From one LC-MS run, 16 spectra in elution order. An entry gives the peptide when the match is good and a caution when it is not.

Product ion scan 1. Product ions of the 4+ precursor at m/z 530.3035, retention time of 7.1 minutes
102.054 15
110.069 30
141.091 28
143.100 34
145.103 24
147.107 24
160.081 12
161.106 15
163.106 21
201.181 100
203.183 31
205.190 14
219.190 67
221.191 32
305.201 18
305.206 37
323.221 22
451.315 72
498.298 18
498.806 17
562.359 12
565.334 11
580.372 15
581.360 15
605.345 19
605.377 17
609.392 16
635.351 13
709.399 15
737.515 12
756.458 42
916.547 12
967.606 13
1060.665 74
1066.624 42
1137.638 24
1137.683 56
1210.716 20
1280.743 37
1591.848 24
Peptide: [+304.2054]-K[+304.2054]EEAAAAEEEK[+304.2054] selected as M+1
Estimated probability: 0.99
Chemical formula: C70[13C]21H153N22[15N]3O31; Explained intensity: 24%; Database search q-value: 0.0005; Observed mass: 2117.185 Da (M+1 peak)
Annotation: 102.054 [imm. E], 451.315 [y1], 498.298 [b3 2+], 562.359 [y2-H2O], 580.372 [y2], 709.399 [y3], 737.515 [b1], 967.606 [a3], 1066.624 [b4], 1137.683 [b5]

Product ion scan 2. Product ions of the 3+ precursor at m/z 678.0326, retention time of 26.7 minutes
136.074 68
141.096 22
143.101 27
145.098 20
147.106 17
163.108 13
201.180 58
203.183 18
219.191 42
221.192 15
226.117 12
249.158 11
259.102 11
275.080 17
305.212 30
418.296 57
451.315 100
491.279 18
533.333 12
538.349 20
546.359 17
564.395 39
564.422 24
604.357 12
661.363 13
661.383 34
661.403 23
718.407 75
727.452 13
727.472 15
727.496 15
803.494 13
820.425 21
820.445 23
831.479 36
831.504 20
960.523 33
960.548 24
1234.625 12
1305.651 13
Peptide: [+304.2054]-LQN[+0.9840]GLEC[+57.0215]GGAYLK[+304.2054]
Estimated probability: 0.99
Chemical formula: C75[13C]14H146N22[15N]2O27S; Explained intensity: 53%; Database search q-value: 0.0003; Observed mass: 2031.076 Da
Annotation: 136.074 [imm. Y], 275.080 [int(C[+57.0215]GG)], 305.212 [intact tag], 418.296 [b1], 451.315 [y1], 546.359 [b2], 564.395 [y2], 661.383 [b3], 718.407 [b4], 727.472 [y3], 803.494 [a5], 831.479 [b5], 960.523 [b6], 1234.625 [b9], 1305.651 [b10]

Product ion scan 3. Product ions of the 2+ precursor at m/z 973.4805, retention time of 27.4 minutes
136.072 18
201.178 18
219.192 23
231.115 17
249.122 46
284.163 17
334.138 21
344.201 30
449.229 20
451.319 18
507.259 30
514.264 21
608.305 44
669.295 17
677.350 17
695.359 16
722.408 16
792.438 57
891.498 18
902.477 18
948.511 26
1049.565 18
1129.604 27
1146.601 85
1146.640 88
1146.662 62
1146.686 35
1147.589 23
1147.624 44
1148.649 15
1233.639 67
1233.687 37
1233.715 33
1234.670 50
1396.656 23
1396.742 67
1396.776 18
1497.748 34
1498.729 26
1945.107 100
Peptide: FTISTYSPTGVAITSSGTR
Estimated probability: 0.99
Chemical formula: C85H136N22O30; Explained intensity: 33%; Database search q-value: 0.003; Observed mass: 1944.946 Da
Annotation: 231.115 [b2-H2O], 249.122 [b2], 344.201 [b3-H2O], 507.259 [y5], 608.305 [y6], 891.498 [y9], 948.511 [y10], 1049.565 [y11], 1129.604 [y12-NH3], 1146.601 [y12], 1233.639 [y13], 1497.748 [y15]

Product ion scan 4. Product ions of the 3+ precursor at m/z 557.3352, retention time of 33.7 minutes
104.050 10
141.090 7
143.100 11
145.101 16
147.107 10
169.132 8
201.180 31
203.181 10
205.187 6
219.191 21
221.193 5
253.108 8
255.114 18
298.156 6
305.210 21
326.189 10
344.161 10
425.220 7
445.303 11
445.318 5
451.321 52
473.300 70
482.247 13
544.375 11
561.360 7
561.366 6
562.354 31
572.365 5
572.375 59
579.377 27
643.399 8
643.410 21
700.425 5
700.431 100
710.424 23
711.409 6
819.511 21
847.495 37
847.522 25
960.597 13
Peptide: [+304.2054]-PAVAGFLMQK[+304.2054]
Estimated probability: 0.99
Chemical formula: C63[13C]14H128N18[15N]2O18S; Explained intensity: 64%; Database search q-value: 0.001; Observed mass: 1668.984 Da
Annotation: 104.050 [imm. M], 445.303 [a2], 451.321 [y1], 473.300 [b2], 544.375 [a3], 561.366 [y2-H2O], 562.354 [y2-NH3], 572.375 [b3], 579.377 [y2], 643.410 [b4], 700.431 [b5], 710.424 [y3], 819.511 [a6], 847.495 [b6], 960.597 [b7]

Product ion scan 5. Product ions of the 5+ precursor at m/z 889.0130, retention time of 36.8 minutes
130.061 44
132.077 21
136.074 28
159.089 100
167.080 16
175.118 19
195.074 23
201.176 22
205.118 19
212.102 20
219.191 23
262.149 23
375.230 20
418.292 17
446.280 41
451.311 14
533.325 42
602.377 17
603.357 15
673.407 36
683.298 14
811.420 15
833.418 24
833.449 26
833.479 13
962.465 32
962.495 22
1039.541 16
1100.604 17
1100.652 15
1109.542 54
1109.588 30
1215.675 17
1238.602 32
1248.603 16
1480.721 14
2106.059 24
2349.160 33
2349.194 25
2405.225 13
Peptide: [+304.2054]-LN[+0.9840]AQRPDNRIESEGGYIETWNPNNQEFEC[+57.0215]AGVALSR selected as M+1
Estimated probability: 0.35
Could also be: [+304.2054]-LN[+0.9840]AQRPDNRIESEGGYIETWNPNN[+0.9840]QEFEC[+57.0215]AGVALSR (0.20); [+304.2054]-LN[+0.9840]AQRPDNRIESEGGYIETWNPNNQ[+0.9840]EFEC[+57.0215]AGVALSR (0.15); [+304.2054]-LN[+0.9840]AQRPDNRIESEGGYIETWNPN[+0.9840]NQEFEC[+57.0215]AGVALSR (0.05)
Observed mass: 4440.029 Da (M+1 peak)
Annotation for the first candidate: 136.074 [imm. Y], 159.089 [imm. W], 175.118 [y1], 212.102 [int(NP)], 262.149 [y2], 375.230 [y3], 418.292 [b1], 446.280 [y4], 533.325 [b2], 673.407 [y7], 833.418 [y8], 962.465 [y9], 1100.604 [b7], 1109.542 [y10], 1238.602 [y11], 1480.721 [b23 2+], 2106.059 [b16]

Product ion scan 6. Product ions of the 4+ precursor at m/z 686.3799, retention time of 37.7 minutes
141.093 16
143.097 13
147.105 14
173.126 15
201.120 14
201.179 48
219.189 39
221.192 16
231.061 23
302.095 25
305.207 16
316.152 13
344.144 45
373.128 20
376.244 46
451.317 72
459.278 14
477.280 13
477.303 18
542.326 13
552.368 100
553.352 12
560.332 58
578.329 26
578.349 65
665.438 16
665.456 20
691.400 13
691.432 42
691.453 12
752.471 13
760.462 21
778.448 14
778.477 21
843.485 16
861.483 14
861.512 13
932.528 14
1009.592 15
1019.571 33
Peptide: [+304.2054]-ATTLSTASIDDAAVINDLITK[+304.2054] selected as M+1
Estimated probability: 0.65
Could also be: [+304.2054]-ATTLSTASIDDAAVIN[+0.9840]DLITK[+304.2054] (0.20)
Protein match: E1 ubiquitin-activating enzyme (Ahy_A07g032472, A0A445C6Y4); Observed mass: 2741.490 Da (M+1 peak)
Annotation for the first candidate: 231.061 [int(DD)], 316.152 [int(SID)], 344.144 [int(IDD)], 376.244 [b1], 451.317 [y1], 459.278 [b2-H2O], 477.303 [b2], 552.368 [y2], 560.332 [b3-H2O], 578.349 [b3], 665.456 [y3], 691.432 [b4], 760.462 [b5-H2O], 778.448 [b5], 861.512 [b6-H2O], 932.528 [b7-H2O], 1019.571 [b8-H2O]

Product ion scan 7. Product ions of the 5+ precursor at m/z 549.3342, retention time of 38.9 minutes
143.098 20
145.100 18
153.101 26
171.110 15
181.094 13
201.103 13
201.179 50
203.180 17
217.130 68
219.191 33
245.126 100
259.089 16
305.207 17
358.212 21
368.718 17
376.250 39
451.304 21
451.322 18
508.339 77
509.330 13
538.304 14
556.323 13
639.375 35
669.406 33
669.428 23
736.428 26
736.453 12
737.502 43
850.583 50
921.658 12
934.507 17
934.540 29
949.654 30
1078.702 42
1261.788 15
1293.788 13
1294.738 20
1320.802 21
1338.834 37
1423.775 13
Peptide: [+304.2054]-K[+304.2054]LVETTGIPFLPTPMGK[+304.2054] selected as M+1
Estimated probability: 0.99
Chemical formula: C106[13C]21H213N28[15N]3O32S; Explained intensity: 41%; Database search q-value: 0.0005; Observed mass: 2741.635 Da (M+1 peak)
Annotation: 358.212 [int(IPF)], 368.718 [y4 2+], 451.322 [y1], 508.339 [y2], 639.375 [y3], 669.406 [b7 2+], 736.428 [y4], 737.502 [b1], 850.583 [b2], 921.658 [a3], 934.540 [y6], 949.654 [b3], 1078.702 [b4], 1320.802 [b7-NH3]

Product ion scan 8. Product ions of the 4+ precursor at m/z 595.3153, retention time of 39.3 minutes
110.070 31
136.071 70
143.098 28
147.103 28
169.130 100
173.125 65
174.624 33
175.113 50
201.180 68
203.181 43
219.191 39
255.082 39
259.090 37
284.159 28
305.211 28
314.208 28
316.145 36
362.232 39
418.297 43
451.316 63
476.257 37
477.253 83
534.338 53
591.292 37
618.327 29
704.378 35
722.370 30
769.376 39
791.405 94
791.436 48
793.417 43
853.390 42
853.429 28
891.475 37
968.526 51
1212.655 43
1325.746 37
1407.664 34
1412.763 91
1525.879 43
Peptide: [+304.2054]-GN[+0.9840]GTSMISLIMPPRDQISR
Estimated probability: 0.98
Chemical formula: C93[13C]7H172N29[15N]O32S2; Explained intensity: 34%; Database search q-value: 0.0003; Observed mass: 2377.232 Da
Annotation: 305.211 [intact tag], 314.208 [int(ISL)], 362.232 [b1], 476.257 [y8-NH3 2+], 477.253 [b2], 618.327 [y5], 722.370 [b5], 793.417 [precursor 3+], 853.390 [b6], 968.526 [y8], 1212.655 [y10], 1325.746 [y11], 1412.763 [y12], 1525.879 [y13]

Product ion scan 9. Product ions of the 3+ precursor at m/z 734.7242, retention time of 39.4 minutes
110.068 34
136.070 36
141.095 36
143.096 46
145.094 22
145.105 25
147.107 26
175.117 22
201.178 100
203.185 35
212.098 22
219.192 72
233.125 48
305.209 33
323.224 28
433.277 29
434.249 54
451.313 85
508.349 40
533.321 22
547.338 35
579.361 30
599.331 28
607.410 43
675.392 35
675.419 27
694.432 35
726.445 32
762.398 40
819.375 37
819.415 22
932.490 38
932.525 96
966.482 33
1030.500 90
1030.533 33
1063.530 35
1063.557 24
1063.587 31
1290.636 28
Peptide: [+304.2054]-M[+15.9949]FYGPGGPYALFAGK[+304.2054] selected as M+2
Estimated probability: 0.75
Observed mass: 2201.151 Da (M+2 peak)
Annotation: 451.313 [y1], 508.349 [y2], 599.331 [b2], 726.445 [y4], 762.398 [b3], 819.415 [b4], 1030.500 [b7], 1063.557 [b8-CH4SO], 1290.636 [b9]

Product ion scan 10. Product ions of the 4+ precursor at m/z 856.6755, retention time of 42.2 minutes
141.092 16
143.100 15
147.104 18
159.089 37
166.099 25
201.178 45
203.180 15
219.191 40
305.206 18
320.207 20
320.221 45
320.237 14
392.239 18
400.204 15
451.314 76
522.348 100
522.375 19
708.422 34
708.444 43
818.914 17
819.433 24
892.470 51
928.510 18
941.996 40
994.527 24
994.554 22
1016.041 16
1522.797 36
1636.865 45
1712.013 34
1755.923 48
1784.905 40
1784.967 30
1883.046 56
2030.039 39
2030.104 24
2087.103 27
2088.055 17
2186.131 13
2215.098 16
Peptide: [+304.2054]-SGPYGQIFRPDNFVFGQSGAGNN[+0.9840]WAK[+304.2054]
Estimated probability: 0.55
Could also be: [+304.2054]-SGPYGQIFRPDNFVFGQSGAGN[+0.9840]NWAK[+304.2054] (0.30)
Observed mass: 3422.673 Da
Annotation for the first candidate: 392.239 [b1], 451.314 [y1], 522.348 [y2], 708.444 [y3], 818.914 [b12 2+], 892.470 [b13 2+], 941.996 [b14 2+], 994.527 [y6], 1522.797 [b11], 1636.865 [b12], 2030.039 [b15], 2087.103 [b16], 2215.098 [b17]

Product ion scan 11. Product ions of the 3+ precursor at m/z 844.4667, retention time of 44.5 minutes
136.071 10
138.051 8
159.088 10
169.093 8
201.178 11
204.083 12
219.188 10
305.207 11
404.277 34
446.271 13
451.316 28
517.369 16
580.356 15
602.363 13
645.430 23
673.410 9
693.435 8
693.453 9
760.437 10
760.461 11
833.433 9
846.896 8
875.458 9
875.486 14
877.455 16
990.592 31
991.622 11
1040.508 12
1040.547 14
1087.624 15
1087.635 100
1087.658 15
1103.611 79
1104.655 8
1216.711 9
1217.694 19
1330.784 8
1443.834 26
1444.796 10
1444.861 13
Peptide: [+304.2054]-VLQN[+0.9840]DIDLLN[+0.9840]PPAELEK[+304.2054]
Estimated probability: 0.80
Could also be: [+304.2054]-VLQN[+0.9840]DIDLLNPPAELEK[+304.2054] selected as M+1 (0.15)
Observed mass: 2530.378 Da
Annotation for the first candidate: 404.277 [b1], 451.316 [y1], 517.369 [b2], 580.356 [y2], 645.430 [b3], 693.453 [y3], 760.461 [b4], 875.486 [b5], 990.592 [y6], 1087.635 [y7], 1103.611 [b7], 1444.796 [b10]

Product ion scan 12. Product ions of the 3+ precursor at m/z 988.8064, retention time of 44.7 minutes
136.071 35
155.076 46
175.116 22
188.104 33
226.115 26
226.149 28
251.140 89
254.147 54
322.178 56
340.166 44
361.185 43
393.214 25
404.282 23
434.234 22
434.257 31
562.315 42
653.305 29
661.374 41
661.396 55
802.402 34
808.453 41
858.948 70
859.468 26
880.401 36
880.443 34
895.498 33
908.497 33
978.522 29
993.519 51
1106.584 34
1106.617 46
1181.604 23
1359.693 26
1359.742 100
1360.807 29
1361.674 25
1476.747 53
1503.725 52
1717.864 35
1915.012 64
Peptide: [+304.2054]-EQVFSTYSDN[+0.9840]Q[+0.9840]PGVLIQVYEGER
Estimated probability: 0.40
Could also be: [+304.2054]-EQVFSTYSDN[+0.9840]QPGVLIQVYEGER selected as M+1 (0.40); [+304.2054]-EQVFSTYSDNQ[+0.9840]PGVLIQVYEGER selected as M+1 (0.15)
Observed mass: 2963.397 Da
Annotation for the first candidate: 175.116 [y1], 361.185 [y3], 434.257 [b1], 562.315 [b2], 661.374 [b3], 802.402 [y14 2+], 808.453 [b4], 880.401 [y7], 895.498 [b5], 978.522 [b6-H2O], 993.519 [y8], 1106.584 [y9], 1359.742 [y12], 1361.674 [b9]

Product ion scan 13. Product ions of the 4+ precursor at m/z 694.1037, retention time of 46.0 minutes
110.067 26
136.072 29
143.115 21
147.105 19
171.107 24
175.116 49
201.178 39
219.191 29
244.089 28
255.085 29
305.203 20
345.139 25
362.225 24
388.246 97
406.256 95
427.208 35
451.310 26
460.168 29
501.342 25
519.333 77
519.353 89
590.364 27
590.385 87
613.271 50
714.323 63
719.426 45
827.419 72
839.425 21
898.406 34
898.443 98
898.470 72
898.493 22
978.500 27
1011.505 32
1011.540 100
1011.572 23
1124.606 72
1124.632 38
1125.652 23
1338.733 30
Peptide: [+304.2054]-TLAEN[+0.9840]SGLDTQDVIIALTGEHDR
Estimated probability: 0.65
Could also be: [+304.2054]-TLAENSGLDTQDVIIALTGEHDR selected as M+1 (0.25)
Protein match: T-complex protein 1 subunit zeta (Ahy_A04g017088, A0A445D9Y2); Observed mass: 2772.386 Da
Annotation for the first candidate: 175.116 [y1], 345.139 [int(DTQ)], 406.256 [b1], 427.208 [y3], 460.168 [int(DTQD)], 501.342 [b2-H2O], 519.353 [b2], 590.385 [b3], 613.271 [y5], 714.323 [y6], 719.426 [b4], 898.443 [y8], 898.470 [y16 2+], 978.500 [b7], 1011.505 [y9], 1124.606 [y10]

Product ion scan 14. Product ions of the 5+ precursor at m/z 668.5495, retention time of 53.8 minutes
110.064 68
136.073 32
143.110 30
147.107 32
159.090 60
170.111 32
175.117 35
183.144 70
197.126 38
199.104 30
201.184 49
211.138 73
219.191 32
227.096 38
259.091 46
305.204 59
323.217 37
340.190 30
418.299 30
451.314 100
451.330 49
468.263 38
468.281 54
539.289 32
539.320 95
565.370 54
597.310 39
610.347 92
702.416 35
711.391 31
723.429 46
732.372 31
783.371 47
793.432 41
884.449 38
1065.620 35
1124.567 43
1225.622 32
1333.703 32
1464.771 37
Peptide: [+304.2054]-YAAISQDN[+0.9840]GLVPIVEPEILLDGEHGIDR
Estimated probability: 0.65
Could also be: [+304.2054]-YAAISQDNGLVPIVEPEILLDGEHGIDR selected as M+1 (0.20)
Observed mass: 3337.711 Da
Annotation for the first candidate: 136.073 [imm. Y], 175.117 [y1], 468.281 [b1], 539.320 [b2], 597.310 [y5], 610.347 [b3], 723.429 [b4], 732.372 [y13 2+], 783.371 [y7], 1124.567 [y10], 1225.622 [b9]

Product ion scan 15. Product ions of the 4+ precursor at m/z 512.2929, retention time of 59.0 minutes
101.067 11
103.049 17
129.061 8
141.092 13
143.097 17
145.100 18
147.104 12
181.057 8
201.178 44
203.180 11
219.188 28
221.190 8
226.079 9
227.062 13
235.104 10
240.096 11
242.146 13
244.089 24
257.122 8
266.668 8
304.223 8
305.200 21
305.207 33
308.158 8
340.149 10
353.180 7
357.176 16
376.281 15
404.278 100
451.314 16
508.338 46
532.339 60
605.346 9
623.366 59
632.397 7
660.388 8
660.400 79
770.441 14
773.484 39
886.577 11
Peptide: [+304.2054]-VQQLLQDFFN[+0.9840]GK[+304.2054]
Estimated probability: 0.99
Chemical formula: C80[13C]14H148N22[15N]2O26; Explained intensity: 54%; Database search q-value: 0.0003; Observed mass: 2045.142 Da
Annotation: 357.176 [int(LQD)], 376.281 [a1], 404.278 [b1], 451.314 [y1], 508.338 [y2], 532.339 [b2], 623.366 [y3], 632.397 [a3], 660.400 [b3], 770.441 [y4], 773.484 [b4], 886.577 [b5]

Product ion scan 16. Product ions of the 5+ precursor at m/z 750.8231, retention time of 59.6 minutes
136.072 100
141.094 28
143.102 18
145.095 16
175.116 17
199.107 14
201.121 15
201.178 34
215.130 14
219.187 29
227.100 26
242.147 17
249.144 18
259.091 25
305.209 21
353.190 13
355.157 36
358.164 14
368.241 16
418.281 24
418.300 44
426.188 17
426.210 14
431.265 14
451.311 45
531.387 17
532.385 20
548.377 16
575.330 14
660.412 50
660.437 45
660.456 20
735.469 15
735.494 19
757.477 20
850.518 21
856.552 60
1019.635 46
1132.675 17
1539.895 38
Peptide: [+304.2054]-LLEPVYLVEIQAPEQALGGIYSVLN[+0.9840]QK[+304.2054]R
Estimated probability: 0.85
Chemical formula: C158[13C]14H281N41[15N]2O49; Explained intensity: 31%; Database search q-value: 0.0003; Observed mass: 3749.079 Da
Annotation: 175.116 [y1], 368.241 [y3 2+], 418.300 [b1], 531.387 [b2], 575.330 [y13 3+], 660.412 [b3], 735.469 [y3], 757.477 [b4], 850.518 [y4], 856.552 [b5], 1132.675 [b7], 1539.895 [y11]

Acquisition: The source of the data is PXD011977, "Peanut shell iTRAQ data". The analysed material came from Arachis hypogaea. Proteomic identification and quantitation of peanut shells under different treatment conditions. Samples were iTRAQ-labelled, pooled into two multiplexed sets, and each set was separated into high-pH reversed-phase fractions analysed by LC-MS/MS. Recorded for this sample: run type: fraction series; material: shell; extract: high-pH reversed-phase peptide fraction; itraq channels: mixed treatment conditions. Digestion was done with trypsin. Instrument = TripleTOF 5600.